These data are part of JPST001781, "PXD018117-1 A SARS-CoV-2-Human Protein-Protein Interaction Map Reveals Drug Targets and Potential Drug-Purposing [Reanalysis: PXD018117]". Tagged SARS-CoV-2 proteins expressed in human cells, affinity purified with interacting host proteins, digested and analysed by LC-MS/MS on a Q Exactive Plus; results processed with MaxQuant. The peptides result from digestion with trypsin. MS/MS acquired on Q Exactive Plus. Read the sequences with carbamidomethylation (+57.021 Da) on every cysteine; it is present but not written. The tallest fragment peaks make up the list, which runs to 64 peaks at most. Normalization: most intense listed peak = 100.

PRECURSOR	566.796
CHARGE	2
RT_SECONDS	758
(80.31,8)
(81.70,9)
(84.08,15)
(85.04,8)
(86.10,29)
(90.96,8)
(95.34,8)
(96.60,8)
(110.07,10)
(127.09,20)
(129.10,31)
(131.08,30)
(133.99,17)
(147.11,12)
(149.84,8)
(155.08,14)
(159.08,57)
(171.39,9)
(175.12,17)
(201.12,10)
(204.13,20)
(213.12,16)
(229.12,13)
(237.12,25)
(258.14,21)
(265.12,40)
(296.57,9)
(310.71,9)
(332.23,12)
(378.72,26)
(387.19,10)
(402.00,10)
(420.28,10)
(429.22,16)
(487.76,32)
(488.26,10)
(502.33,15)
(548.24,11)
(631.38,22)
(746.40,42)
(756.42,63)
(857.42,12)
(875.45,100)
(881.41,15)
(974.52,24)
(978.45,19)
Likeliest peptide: SAVEDEGLKGK
Conf.: very high, 99%
Other possibilities: none in contention
Share of listed intensity explained: 55%
Measured neutral mass: 1131.577 Da
Order taken from the database: S1-A2, G7-L8
Fragment annotation: imm K-NH3 (84.08) | imm L/I (86.10) | y1-H2O (129.10) | a2 (131.08) | y1 (147.11) | b2 (159.08) | VE-CO internal (201.12) | y2 (204.13) | VE internal (229.12) | b3 (258.14) | y3 (332.23) | b4 (387.19) | y8-H2O^2 (429.22) | y9^2 (487.76) | y5 (502.33) | y6 (631.38) | y7 (746.40) | y8 (875.45) | y9 (974.52)